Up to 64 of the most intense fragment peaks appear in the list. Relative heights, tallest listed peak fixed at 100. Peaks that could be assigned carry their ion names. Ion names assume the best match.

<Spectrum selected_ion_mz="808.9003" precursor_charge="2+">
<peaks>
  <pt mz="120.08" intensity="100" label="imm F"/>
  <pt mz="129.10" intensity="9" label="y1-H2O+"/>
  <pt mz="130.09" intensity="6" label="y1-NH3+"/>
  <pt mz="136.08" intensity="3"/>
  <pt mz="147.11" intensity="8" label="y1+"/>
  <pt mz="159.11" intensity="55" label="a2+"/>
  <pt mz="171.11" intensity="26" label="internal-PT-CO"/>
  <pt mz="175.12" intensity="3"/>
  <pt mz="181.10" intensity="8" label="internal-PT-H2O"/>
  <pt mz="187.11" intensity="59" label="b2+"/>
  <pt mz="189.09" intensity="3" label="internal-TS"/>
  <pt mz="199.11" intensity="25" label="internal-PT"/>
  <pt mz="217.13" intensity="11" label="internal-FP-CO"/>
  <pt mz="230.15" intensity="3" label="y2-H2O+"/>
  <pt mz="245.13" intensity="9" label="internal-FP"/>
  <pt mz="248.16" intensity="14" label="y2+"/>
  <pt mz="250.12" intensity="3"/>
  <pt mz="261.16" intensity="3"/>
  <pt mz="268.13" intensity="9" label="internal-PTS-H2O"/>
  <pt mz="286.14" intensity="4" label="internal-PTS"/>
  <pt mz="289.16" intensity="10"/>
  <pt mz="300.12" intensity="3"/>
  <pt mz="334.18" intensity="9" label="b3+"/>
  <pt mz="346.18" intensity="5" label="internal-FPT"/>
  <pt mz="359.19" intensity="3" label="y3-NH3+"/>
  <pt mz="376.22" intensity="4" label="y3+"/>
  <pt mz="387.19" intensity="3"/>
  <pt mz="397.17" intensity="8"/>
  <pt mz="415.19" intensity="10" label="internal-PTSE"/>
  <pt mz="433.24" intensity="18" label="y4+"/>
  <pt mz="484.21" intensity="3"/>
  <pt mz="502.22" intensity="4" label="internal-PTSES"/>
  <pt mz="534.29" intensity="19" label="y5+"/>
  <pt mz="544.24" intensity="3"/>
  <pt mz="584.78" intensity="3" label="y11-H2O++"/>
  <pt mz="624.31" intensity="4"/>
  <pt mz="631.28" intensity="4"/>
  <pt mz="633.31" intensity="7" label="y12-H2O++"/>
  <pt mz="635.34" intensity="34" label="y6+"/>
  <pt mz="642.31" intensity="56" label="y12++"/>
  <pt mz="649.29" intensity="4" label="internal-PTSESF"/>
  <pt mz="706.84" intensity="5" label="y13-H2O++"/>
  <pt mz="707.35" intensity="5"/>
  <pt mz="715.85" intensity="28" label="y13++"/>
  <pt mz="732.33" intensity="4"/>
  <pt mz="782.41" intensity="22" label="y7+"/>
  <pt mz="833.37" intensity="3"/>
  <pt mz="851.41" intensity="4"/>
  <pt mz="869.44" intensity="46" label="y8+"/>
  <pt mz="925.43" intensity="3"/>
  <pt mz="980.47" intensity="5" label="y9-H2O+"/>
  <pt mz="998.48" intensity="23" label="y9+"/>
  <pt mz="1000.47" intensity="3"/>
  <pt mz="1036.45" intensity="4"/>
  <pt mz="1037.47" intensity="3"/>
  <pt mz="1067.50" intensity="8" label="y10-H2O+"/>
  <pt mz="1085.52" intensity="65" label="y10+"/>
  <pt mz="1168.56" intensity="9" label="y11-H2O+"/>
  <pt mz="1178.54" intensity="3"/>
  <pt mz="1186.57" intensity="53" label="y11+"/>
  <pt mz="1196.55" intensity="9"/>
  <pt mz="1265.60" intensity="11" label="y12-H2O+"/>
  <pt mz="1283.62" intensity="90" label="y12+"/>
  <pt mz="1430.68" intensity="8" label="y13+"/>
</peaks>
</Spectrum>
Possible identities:
- SVFPTSESFTTGQTK: high
Mass error: +8.1 ppm

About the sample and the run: The sample was sourced from Arabidopsis thaliana. Sample details: strain: Col-0; genotype: wild type; material: seedlings (cotyledons); treatment: lincomycin; time: 6 days after sowing; extract: soluble protein fraction. The peptides come from proteins digested with trypsin. MS/MS acquired on Q Exactive.